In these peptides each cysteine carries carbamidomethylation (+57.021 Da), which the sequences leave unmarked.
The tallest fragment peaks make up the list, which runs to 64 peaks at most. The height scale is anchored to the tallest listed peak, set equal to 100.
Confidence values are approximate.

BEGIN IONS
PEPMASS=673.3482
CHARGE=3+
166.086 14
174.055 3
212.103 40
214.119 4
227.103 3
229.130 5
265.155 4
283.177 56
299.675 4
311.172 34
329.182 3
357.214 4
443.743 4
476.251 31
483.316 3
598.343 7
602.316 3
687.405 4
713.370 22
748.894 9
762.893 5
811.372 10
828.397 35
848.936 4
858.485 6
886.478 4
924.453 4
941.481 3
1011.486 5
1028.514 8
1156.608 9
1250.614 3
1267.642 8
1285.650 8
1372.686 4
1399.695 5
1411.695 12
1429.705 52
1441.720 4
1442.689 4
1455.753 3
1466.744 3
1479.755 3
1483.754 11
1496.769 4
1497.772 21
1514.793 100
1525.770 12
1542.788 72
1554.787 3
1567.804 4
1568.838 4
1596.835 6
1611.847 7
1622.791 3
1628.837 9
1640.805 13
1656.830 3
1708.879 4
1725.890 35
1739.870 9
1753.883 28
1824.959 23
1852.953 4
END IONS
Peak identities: y(1) +F = 166.09 | y(2) +V = 265.16 | y(5) +PGG = 476.25 | b(4) = 483.32 | b(5) +D = 598.34 | b(5)(2+) = 299.68 | b(6) +D = 713.37 | b(7) +D = 828.40 | b(8) +L = 941.48 | b(9) +S = 1028.51 | b(10) +K = 1156.61 | b(11) +E = 1285.65 | b(12) +S = 1372.69 | b(13) +G = 1429.71 | b(14) +I = 1542.79 | b(16)(2+) +PG = 848.94 | b(17) +G = 1753.88 | b(18) +V = 1852.95 | b(7)-NH3 = 811.37 | b(8)-NH3 = 924.45 | b(9)-NH3 = 1011.49 | b(11)-H2O = 1267.64 | b(13)-H2O = 1411.70 | b(14)-NH3 = 1525.77 | b(14)-H2O(2+) = 762.89 | a(14) = 1514.79 | a(17) = 1725.89 | a(18) = 1824.96 | int(PGG) = 212.10 | int(GGV) = 214.12 | int(PGGV) = 311.17
Proposed sequence: RGLRDDDLSKESGIPGGVF
Estimated probability: 0.99
Other contenders: none in contention
Formula: C86H140N26O30
Bonds covered: 14 of 18
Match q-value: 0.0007
Neutral mass: 2017.023 Da
Order taken from the database: R1-R4, P15-G16

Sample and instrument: Species: Caenorhabditis elegans. Conditions of this sample: strain: syp-4::ha(ie29); gfp::cosa-1(meIs8); genotype: HA-tagged SYP-4, GFP-tagged COSA-1; material: meiotic nuclei from germline; time: young adult (48 hours after L1); medium: peptone-enriched nematode growth medium with E. coli OP50; treatment: bait: anti-HA antibody (SYP-4::HA); extract: anti-HA immunoprecipitation, in-gel digestion. Peptides were produced with chymotrypsin as the protease.